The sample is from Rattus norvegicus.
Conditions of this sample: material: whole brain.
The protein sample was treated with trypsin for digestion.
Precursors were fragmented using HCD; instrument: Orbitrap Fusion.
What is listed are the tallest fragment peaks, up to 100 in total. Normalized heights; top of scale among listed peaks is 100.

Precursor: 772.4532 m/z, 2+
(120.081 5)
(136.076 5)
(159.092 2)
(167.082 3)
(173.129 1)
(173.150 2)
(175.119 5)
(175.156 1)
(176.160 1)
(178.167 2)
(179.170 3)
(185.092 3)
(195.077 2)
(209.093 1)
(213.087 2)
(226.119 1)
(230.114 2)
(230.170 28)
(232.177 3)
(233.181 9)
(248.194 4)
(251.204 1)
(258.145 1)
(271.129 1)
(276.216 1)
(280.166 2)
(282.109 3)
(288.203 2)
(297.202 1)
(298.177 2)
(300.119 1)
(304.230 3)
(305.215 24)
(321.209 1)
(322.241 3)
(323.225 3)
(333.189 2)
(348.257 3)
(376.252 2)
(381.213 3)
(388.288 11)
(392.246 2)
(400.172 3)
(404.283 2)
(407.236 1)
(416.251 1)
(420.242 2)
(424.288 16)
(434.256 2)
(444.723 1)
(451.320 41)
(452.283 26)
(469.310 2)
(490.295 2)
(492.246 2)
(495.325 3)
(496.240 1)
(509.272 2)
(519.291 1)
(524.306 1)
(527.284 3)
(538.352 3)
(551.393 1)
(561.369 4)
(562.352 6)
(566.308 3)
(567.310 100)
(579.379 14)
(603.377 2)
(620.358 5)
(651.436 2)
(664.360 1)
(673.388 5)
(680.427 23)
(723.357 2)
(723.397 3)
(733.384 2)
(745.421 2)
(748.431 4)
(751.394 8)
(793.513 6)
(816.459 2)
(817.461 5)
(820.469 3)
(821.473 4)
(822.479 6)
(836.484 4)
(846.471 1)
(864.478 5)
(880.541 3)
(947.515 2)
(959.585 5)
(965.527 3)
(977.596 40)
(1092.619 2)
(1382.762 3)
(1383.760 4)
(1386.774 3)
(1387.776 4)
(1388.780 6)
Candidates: {"[TMTpro]-FDPSLTQK[TMTpro]": "almost certain"}
Mods: a TMTpro tag on the N-terminus and a TMTpro tag on K8
Formula: C58[13C]14H116N12[15N]4O20
Theoretical neutral mass: 1542.8903 Da
Error: +1.0 ppm
Share of listed intensity explained: 64%
Bonds covered: 7 of 7
From protein: Serpin family F member 2 (Serpinf2, A0A8I6AQI7)
Position in protein: 315-322
Species: Rattus norvegicus
Measured neutral mass: 1542.892 Da
Order taken from the database: none
Labelled peaks:
mz,ion
120.081,imm(F)
167.082,internal PS-H2O
185.092,internal PS
213.087,internal DP
230.114,internal TQ
280.166,internal PSL-H2O
282.109,internal DPS-H2O
298.177,internal PSL
300.119,internal DPS
305.215,intact tag
424.288,a1
451.320,y1
452.283,b1
527.284,internal PSLTQ
561.369,y2-H2O
562.352,y2-NH3
567.310,b2
579.379,y2
664.360,b3
680.427,y3
723.397,a4
733.384,b4-H2O
751.394,b4
793.513,y4
836.484,a5
846.471,b5-H2O
864.478,b5
880.541,y5
947.515,b6-H2O
959.585,y6-H2O
965.527,b6
977.596,y6
1092.619,y7